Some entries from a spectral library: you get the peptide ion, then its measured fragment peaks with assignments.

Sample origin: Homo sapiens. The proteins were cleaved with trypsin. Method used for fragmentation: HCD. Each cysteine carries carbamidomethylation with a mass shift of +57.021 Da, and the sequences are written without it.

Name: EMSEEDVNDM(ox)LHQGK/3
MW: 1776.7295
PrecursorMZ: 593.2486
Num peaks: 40
167.0812 27
185.0918 16
187.1076 6 y2-NH3
189.0866 12
199.0709 10
204.1342 9 y2
215.0843 5
217.0816 20
233.0950 16 a2
239.0943 15
243.0795 6 b2-H2O
245.0765 4
285.0092 21
294.9510 9
299.0614 18
315.1651 5 y3-NH3
330.1109 7 b3-H2O
332.1922 9 y3
355.0692 100
373.0789 6
418.9947 5
441.1407 5
461.1510 5 int. SEED
469.2515 13 y4
479.7231 10 y8²⁺
529.2578 10 y9²⁺
554.7736 4 y10-CH4SO²⁺
582.3361 5 y5
586.7712 15 y10²⁺
619.2928 8 y11-CH4SO²⁺
642.2872 12 y11-H2O²⁺
651.2931 17 y11²⁺
727.3293 5 y13-CH4SO²⁺
727.8309 5 y13-CH4SO²⁺ isotope
729.3670 5 y6
759.3297 14 y13²⁺
844.3935 7 y7
890.5013 6
894.4432 6 y8-CH4SO
958.4382 15 y8
Chance of being right: 99%

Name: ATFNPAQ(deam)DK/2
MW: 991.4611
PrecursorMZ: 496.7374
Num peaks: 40
110.0603 5
120.0809 51 imm(F)
127.0867 6
129.1019 4 y1-H2O
145.0971 23 a2
169.0968 4 int. PA
173.0919 21 b2
213.9925 8
217.0975 7
221.1285 11 int. TF-CO
231.1122 4 int. TF-H2O
234.1225 4 int. FN-CO
245.0931 5
249.1231 6 int. TF
255.0184 15
256.9977 5
262.1173 17 int. FN
262.1397 11 y2
280.1396 5 y5²⁺
284.0074 4
298.1394 7 int. PAQ(deam)
302.1498 13 b3-H2O
373.1731 7 y3-H2O
391.1823 7 y3
413.1661 15 int. PAQ(deam)D
454.9727 10
455.9676 14
462.2190 6 y4
465.9603 10
479.9686 5
506.9775 4
541.2622 7 y5-H2O
558.2884 12
559.2719 100 y5
656.2890 5 y6-NH3
673.3151 37 y6
684.2837 4
819.3943 5
820.3829 48 y7
921.4316 4 y8
Chance of being right: 99%

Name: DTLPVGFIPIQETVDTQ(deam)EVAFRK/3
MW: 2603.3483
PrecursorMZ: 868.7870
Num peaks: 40
120.0813 5 imm(F)
169.1329 35 int. PV-CO
183.1488 7 int. LP-CO
189.0863 7 a2
197.1277 18 int. PV
199.0707 10 b2-H2O
205.0974 4 int. GF
211.1428 5 int. LP
217.0812 15 b2
254.1489 15 int. PVG
304.1651 5 int. VGF
312.1543 23 b3-H2O
339.2039 7 int. PIQ
373.2218 20
401.2165 35 int. PVGF
468.2454 4 int. PIQE
486.3057 14
514.3015 29 int. PVGFI
521.3170 11 y4
620.3862 6 y5
749.4294 7 y6
759.0692 18 y20³⁺
767.3802 4 y13-H2O²⁺
776.3841 7 y13²⁺
783.3911 4
872.4451 7 y15-H2O²⁺
872.9420 10 y15-NH3²⁺
881.4516 100 y15²⁺
937.9916 19 y16²⁺
979.5163 13 y8
1011.5338 6 y17²⁺
1040.0387 38 y18²⁺
1089.5764 9 y19²⁺
1094.5464 19 y9
1138.0986 29 y20²⁺
1193.6188 7 y10
1294.6719 7 y11
1423.6925 10 y12
1551.7445 6 y13
1761.9027 27 y15
Chance of being right: 99%